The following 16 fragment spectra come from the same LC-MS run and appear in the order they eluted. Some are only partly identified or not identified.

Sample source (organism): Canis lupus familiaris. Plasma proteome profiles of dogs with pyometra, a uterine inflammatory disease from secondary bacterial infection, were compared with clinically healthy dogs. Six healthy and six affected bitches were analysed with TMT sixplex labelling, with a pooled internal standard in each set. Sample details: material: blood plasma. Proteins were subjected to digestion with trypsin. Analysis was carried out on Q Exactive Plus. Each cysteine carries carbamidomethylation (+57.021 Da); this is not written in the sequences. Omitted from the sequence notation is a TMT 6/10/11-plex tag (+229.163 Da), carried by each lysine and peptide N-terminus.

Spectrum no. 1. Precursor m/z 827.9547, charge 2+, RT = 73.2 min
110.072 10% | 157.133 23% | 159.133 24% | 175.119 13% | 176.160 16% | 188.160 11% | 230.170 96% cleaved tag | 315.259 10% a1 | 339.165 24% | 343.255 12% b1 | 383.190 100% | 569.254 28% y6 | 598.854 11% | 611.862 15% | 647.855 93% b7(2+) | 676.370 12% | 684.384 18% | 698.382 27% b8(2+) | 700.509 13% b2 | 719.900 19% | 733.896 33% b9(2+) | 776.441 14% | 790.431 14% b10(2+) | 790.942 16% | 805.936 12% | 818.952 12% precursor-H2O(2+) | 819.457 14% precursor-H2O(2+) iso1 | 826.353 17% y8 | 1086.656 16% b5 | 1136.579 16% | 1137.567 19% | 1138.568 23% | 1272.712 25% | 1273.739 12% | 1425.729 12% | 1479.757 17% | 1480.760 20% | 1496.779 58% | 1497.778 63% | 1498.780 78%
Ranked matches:
  LKEQEADTALG with a sodium ion in place of a proton (+21.982 Da) (unlocalised)	high, 90%
Observed mass: 1653.895 Da

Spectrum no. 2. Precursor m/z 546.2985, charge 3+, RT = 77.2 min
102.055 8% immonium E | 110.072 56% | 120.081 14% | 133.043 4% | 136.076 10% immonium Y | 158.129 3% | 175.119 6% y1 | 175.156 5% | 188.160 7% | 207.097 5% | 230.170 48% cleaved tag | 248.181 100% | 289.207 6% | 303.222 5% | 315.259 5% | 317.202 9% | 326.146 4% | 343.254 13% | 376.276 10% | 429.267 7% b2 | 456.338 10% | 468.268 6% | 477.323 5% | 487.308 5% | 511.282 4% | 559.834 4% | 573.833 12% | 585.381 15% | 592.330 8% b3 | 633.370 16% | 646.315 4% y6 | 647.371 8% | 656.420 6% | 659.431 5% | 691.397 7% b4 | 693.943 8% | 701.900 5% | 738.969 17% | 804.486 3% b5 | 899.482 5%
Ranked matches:
  AQYVLVSPEASSR as its M+1 isotope	very low, 35%
Observed mass: 1635.874 Da (M+1 peak)

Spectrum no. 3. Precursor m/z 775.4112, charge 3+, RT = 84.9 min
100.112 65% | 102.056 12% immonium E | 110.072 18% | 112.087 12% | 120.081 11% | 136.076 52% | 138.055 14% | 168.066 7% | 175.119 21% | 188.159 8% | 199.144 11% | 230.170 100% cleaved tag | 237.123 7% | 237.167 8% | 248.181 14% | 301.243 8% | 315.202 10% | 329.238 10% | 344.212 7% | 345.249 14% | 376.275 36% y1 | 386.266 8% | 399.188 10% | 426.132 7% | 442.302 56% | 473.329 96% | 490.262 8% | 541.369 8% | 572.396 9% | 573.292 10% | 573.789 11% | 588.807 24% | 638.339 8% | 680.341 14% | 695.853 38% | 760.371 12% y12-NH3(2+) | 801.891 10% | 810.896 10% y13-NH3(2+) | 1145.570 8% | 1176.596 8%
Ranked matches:
  ALLCTVASTEDTCPEAK	low, 55%
Observed mass: 2323.212 Da

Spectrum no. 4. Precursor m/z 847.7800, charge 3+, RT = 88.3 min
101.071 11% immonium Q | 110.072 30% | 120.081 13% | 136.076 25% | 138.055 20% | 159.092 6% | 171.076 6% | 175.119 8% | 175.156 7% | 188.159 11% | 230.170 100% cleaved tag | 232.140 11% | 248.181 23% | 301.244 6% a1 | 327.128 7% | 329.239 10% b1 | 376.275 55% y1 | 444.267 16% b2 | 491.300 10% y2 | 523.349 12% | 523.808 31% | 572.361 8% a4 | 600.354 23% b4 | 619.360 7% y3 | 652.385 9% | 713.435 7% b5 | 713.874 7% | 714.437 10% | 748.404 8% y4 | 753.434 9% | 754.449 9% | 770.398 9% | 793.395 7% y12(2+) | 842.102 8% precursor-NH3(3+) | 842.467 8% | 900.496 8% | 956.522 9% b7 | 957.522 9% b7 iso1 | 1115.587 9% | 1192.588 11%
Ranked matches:
  VDGVIQDTGIQESVTEQDK plus a sodium ion in place of a proton (+21.982 Da), site not determined	high, 90%
Observed mass: 2540.318 Da

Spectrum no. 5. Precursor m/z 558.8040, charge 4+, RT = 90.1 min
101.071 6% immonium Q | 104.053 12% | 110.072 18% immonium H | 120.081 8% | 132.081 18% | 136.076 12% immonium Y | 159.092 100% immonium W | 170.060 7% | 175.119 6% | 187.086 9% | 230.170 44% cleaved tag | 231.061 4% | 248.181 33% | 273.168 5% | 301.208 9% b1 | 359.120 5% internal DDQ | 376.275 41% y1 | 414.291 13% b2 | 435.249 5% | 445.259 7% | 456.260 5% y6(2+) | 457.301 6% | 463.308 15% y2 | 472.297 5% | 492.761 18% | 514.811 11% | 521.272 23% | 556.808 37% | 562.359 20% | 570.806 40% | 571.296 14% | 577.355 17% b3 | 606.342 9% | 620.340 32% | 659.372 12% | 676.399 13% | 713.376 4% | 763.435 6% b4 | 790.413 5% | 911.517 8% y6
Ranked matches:
  ALYWVDDQVPDHVSK as its M+2 isotope	high, 95%
Calculated mass: 2229.1836 Da; Share of listed intensity explained: 45%; Observed mass: 2231.187 Da (M+2 peak)

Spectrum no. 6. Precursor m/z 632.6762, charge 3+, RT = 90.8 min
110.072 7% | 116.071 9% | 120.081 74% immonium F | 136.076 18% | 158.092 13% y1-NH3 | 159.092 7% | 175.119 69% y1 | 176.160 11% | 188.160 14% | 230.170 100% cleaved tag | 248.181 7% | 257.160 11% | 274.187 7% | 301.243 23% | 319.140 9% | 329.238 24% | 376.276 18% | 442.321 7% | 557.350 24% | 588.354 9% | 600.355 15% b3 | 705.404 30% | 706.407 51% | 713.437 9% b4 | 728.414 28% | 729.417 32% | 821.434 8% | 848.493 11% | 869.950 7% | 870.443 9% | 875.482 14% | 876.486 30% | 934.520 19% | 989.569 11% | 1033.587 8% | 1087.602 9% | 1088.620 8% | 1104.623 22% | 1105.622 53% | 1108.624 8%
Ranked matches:
  LQEIFSTAQEQQSR as its M+2 isotope	very low, 20%
  VISEDGPAAQAPEQVR	very low, 10%
Different peptides fit this precursor.
Observed mass: 1895.007 Da (M+2 peak)

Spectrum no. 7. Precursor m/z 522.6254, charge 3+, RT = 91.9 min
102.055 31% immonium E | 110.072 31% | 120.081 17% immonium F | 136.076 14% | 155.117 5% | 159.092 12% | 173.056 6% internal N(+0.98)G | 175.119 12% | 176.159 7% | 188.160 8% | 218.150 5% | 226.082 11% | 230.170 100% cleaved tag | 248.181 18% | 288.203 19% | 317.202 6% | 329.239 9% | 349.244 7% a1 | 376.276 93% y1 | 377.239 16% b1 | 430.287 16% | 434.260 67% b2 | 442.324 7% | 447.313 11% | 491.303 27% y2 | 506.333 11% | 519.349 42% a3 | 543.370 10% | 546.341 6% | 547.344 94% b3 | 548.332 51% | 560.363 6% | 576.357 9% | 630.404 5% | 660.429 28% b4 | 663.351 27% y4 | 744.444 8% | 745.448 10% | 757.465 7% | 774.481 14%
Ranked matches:
  FGLLNEN(+0.98)GDK	high, 90%
Calculated mass: 1564.8503 Da; Share of listed intensity explained: 63%; Observed mass: 1564.854 Da

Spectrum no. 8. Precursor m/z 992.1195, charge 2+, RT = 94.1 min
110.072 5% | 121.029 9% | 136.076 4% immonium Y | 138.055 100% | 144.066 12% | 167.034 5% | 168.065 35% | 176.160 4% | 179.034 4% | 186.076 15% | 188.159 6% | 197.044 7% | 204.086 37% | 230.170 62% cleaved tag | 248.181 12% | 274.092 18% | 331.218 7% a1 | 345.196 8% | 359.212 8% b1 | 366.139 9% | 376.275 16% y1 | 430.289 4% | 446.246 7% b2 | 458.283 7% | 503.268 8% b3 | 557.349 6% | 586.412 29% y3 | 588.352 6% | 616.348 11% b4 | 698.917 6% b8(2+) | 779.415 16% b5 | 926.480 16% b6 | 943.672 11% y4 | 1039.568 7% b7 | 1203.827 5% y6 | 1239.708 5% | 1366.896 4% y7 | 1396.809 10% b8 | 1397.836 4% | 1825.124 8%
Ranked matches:
  ESGLYFIKPLK as its M+1 isotope	very high, 99%
Calculated mass: 1981.2221 Da; Share of listed intensity explained: 41%; Observed mass: 1982.224 Da (M+1 peak)

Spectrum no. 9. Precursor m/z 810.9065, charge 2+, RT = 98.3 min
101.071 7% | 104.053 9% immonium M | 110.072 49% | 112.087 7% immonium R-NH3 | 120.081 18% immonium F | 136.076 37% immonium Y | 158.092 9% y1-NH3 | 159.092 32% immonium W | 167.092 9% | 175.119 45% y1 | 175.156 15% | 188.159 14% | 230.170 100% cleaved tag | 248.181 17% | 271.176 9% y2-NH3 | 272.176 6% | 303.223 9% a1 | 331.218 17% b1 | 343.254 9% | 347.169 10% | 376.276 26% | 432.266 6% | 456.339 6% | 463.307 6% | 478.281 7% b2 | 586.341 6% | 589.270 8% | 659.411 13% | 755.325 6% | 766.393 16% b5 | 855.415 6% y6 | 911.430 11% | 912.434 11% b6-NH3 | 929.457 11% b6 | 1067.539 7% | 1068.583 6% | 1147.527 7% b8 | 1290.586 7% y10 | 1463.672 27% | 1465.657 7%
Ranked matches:
  TFSSNYMSWIR	very high, 99%
Calculated mass: 1619.7969 Da; Share of listed intensity explained: 57%; Observed mass: 1619.798 Da

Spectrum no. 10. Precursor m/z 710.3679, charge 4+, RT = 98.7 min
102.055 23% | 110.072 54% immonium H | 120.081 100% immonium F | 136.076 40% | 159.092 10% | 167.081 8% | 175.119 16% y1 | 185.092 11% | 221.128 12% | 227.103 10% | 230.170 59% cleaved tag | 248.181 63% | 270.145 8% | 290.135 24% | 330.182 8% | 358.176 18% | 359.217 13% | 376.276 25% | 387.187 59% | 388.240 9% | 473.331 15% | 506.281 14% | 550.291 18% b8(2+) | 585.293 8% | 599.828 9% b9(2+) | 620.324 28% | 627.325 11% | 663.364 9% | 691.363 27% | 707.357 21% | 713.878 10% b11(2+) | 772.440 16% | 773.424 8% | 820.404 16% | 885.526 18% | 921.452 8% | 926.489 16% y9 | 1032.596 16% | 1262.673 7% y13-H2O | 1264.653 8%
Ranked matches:
  THFSPSNVVLDMPSAVPGPQMGALR as its M+1 isotope	low, 55%
Observed mass: 2837.442 Da (M+1 peak)

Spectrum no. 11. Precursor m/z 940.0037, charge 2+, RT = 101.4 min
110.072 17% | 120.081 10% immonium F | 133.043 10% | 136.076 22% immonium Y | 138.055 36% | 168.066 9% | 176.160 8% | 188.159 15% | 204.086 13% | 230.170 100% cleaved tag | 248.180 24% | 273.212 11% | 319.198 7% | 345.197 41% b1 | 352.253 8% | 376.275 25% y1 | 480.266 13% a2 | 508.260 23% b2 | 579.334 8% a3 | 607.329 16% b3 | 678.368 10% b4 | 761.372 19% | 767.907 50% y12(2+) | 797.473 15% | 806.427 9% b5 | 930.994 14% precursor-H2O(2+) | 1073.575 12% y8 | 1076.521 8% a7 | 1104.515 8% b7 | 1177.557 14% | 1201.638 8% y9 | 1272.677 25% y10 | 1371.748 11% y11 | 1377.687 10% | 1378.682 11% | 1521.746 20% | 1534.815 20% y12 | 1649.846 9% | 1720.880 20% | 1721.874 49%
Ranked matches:
  DYVAQFEASALGK and a sodium ion in place of a proton (+21.982 Da), position not fixed by the fragments	high, 90%
Observed mass: 1877.993 Da

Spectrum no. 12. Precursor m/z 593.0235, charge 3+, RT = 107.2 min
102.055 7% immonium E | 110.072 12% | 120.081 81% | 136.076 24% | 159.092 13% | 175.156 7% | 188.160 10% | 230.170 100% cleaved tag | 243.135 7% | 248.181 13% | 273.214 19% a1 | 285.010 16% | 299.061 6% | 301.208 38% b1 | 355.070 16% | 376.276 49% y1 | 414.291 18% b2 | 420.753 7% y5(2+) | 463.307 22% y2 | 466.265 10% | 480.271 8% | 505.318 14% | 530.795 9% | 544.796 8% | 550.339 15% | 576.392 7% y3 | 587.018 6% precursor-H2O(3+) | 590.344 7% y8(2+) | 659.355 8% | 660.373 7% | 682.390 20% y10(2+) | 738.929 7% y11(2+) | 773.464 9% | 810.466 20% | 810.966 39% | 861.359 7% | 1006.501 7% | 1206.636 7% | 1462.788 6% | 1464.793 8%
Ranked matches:
  ALPSPIEEIISK, carrying a sodium ion in place of a proton (+21.982 Da) at an undetermined site	high, 90%
Observed mass: 1776.049 Da

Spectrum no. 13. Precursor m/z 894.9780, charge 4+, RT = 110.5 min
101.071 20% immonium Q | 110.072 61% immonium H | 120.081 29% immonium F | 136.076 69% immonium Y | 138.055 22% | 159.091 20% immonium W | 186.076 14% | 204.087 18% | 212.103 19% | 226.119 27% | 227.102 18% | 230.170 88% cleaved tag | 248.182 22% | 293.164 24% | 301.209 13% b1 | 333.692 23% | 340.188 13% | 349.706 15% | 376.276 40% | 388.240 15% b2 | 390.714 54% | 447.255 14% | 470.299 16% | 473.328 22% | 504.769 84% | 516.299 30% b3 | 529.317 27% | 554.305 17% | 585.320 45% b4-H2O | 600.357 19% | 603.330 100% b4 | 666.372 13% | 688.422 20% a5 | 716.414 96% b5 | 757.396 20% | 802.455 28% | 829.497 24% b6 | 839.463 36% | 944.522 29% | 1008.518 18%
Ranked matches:
  ASQSLLHSDGNTYLNWFRQKPGQSPQR as its M+3 isotope	low, 55%
Observed mass: 3575.883 Da (M+3 peak)

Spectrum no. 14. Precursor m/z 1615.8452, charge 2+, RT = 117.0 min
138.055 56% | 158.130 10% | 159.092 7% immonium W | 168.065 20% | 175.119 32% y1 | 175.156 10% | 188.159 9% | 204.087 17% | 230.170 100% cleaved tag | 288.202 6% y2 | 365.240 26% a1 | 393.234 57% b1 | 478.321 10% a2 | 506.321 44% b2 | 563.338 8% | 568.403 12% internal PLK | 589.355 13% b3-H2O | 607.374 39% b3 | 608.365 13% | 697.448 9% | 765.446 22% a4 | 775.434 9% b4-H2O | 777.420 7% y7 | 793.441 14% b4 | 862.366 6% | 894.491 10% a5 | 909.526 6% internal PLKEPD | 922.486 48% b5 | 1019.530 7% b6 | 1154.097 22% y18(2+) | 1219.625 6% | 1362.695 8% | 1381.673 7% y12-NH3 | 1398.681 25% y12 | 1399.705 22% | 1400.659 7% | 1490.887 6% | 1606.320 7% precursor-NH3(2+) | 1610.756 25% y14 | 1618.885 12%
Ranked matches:
  YLTWEPLKEPDQTNMFAVTSMLR as its M+2 isotope	very high, 99%
Calculated mass: 3227.6765 Da; Share of listed intensity explained: 72%; Observed mass: 3229.676 Da (M+2 peak)

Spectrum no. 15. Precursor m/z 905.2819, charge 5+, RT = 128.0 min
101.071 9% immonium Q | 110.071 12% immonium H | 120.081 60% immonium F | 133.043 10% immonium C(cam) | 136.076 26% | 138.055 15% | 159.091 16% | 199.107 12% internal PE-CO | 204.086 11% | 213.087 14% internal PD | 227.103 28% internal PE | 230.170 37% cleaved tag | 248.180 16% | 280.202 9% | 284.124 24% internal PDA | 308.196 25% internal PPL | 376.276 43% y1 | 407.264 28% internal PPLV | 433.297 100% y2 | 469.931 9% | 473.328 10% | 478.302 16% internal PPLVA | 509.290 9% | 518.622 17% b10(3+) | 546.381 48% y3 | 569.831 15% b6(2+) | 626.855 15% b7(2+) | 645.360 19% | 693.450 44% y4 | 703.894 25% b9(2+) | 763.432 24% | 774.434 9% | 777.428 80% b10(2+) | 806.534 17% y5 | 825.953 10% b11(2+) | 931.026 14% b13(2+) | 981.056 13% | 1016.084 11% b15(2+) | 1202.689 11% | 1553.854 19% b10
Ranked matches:
  LAHKDDNPGFPPLVAPEPDALCAAFQDNEQLFLGK	high, 90%
Calculated mass: 4521.3611 Da; Share of listed intensity explained: 79%; Observed mass: 4521.373 Da

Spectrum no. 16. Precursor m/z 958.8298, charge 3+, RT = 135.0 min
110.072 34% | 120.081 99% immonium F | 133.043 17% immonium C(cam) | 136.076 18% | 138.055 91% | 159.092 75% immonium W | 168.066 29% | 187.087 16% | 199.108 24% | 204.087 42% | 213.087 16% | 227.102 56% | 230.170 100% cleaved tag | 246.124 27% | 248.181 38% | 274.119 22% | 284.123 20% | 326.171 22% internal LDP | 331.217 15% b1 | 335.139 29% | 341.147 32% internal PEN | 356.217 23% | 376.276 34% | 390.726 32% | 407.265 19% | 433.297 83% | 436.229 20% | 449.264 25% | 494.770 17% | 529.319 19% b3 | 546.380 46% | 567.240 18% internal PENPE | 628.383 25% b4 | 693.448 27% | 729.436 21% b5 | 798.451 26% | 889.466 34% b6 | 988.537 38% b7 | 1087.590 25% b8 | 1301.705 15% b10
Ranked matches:
  TPTVTCVVVDLDPENPEVQISWF	high, 85%
Calculated mass: 2873.4360 Da; Share of listed intensity explained: 40%; Observed mass: 2873.468 Da